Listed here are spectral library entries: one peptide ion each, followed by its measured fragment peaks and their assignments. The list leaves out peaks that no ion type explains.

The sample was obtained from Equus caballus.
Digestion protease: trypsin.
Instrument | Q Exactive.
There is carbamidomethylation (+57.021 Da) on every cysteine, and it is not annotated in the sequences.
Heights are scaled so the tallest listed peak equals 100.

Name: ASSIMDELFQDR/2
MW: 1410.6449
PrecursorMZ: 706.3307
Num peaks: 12
158.092 14 y1-NH3
159.076 18 b2
175.119 100 y1
228.098 57 b3-H2O
246.108 17 b3
341.182 18 b4-H2O
418.204 17 y3
565.271 35 y4
678.361 32 y5
807.399 45 y6
922.431 49 y7
1053.468 70 y8
Assignment confidence: confident, 99%